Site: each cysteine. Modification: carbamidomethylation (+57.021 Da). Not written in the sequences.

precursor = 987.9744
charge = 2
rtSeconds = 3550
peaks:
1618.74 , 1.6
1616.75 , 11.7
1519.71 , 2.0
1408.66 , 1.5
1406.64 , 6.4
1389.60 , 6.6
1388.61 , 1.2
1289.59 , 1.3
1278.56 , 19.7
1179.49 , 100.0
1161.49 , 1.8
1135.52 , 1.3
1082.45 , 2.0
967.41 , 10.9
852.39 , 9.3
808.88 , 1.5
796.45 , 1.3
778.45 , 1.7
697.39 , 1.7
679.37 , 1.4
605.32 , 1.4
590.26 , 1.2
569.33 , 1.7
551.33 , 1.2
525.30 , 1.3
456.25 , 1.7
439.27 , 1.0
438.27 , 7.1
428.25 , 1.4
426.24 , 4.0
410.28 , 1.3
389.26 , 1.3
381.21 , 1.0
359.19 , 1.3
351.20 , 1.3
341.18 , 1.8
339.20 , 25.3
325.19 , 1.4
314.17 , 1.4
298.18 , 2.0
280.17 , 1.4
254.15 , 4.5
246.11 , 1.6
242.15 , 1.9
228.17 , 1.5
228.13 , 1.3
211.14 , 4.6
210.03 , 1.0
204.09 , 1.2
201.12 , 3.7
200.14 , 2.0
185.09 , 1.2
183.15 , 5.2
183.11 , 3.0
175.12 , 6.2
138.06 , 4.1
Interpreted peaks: 175.12 [y1], 389.26 [y3], 605.32 [y5], 852.39 [y7], 967.41 [y8], 1082.45 [y9], 1179.49 [y10], 590.26 [y10^2], 1278.56 [y11], 1406.64 [y12], 1519.71 [y13], 1616.75 [y14], 808.88 [y14^2], 201.12 [b2], 359.19 [b4], 456.25 [b5], 569.33 [b6], 697.39 [b7], 796.45 [b8], 1161.49 [y10-18], 1388.61 [y12-18], 1389.60 [y12-17], 183.11 [b2-18], 254.15 [b3-18], 341.18 [b4-18], 679.37 [b7-18], 778.45 [b8-18], 428.25 [a5], 183.15 [int(PL-28)], 185.09 [int(SP)], 200.14 [int(QV-28)], 211.14 [int(PL)], 228.13 [int(QV)], 242.15 [int(LQ)], 246.11 [int(SAS)], 280.17 [int(SPL-18)], 298.18 [int(SPL)], 325.19 [int(QVP)], 339.20 [int(PLQ)], 426.24 [int(SPLQ)], 438.27 [int(PLQV)]
Sequence: LSASPLQVPDDCSSETLR, firm
Mods: only the fixed ones
Molecular formula: C81H135N23O32S
Error: -1.1 ppm

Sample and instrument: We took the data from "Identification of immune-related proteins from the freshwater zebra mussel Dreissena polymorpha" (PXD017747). The biological material was derived from Dreissena polymorpha. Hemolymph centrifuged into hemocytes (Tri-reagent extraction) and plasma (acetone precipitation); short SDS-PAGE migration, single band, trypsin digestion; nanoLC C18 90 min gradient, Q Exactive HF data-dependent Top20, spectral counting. Digest: trypsin. Acquisition instrument: Q Exactive HF.